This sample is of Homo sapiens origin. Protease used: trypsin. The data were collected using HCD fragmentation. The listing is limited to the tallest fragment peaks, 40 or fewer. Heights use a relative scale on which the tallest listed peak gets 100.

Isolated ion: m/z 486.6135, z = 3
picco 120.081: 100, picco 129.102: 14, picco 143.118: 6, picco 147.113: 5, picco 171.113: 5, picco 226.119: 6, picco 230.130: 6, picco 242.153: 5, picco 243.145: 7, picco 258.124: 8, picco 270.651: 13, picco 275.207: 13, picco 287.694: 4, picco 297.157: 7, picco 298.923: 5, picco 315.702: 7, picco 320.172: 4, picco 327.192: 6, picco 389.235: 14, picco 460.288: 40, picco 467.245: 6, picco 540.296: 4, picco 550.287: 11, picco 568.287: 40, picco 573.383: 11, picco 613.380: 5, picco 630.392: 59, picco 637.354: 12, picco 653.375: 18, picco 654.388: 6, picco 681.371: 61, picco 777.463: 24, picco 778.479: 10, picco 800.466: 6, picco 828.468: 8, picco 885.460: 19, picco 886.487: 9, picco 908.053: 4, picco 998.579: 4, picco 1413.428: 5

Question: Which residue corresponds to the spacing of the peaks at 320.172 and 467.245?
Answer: Delta = 147.073; match: phenylalanine (F) (residue mass 147.068).

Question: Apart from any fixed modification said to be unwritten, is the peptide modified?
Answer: No, nothing to report.

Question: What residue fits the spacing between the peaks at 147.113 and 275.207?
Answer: The match is lysine (K): gap 128.094, residue mass 128.095.

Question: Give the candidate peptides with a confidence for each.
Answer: YRFTLFGIANKK
Confidence: near certain

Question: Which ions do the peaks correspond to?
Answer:
147.113,y1
275.207,y2
460.288,y4
630.392,y6
315.702,y6++
777.463,y7
389.235,y7++
320.172,b2
467.245,b3
568.287,b4
681.371,b5
885.460,b7
129.102,y1-H2O
540.296,a4
653.375,a5
143.118,internal-GI-CO
171.113,internal-GI
243.145,internal-NK
120.081,F immonium

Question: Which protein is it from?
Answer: Tenascin-X (TNXB, P22105), residues 1223 to 1234.